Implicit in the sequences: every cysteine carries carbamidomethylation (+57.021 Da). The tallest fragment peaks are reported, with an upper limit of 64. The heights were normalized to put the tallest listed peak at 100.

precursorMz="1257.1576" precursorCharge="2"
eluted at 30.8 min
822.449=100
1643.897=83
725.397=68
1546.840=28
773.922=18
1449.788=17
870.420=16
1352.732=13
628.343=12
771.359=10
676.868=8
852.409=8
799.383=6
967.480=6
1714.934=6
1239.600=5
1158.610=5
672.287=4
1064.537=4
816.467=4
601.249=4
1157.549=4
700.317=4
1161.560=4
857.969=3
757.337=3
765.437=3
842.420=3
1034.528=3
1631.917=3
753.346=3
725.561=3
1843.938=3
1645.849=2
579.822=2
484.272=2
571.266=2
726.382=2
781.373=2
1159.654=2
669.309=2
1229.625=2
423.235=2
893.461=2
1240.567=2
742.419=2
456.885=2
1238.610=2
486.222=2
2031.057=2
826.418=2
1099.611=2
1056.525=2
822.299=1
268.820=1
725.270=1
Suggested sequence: VVGLDGEEAPPPPPPPAQGITAFTR
Confidence: 90%
Modified residues: none
Chemical formula: C114H177N29O35
Calculated mass: 2512.2962 Da
Mass error: +1.8 ppm
Bonds covered: 8 of 24
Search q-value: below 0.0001
Protein match: Pentapeptide repeat protein (MXAN_5913, Q1CZX3)
Species: Myxococcus xanthus
Residues the ladder does not order: V1-D5, G6-E8, P14-A22, F23-R25
Peaks accounted for:
ion	m/z
y3 +FTR	423.235
y12++	628.343
y13 +P	1352.732
y13++	676.868
y14 +P	1449.788
y14++	725.397
y15 +P	1546.840
y15++	773.922
y16 +P	1643.897
y16++	822.449
y17 +A	1714.934
y17++	857.969
b5	484.272
b8 +GEE	799.383
b9 +A	870.420
b10 +P	967.480
b11 +P	1064.537
b8-H2O	781.373
b9-H2O	852.409
a9	842.420

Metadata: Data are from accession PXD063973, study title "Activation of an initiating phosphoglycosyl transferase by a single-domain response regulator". Species sampled: Myxococcus xanthus DK 1622. The sample: strain: DK1622 background; material: cells. Cleaved with trypsin. Instrument: Orbitrap Exploris 480; fragmentation: HCD.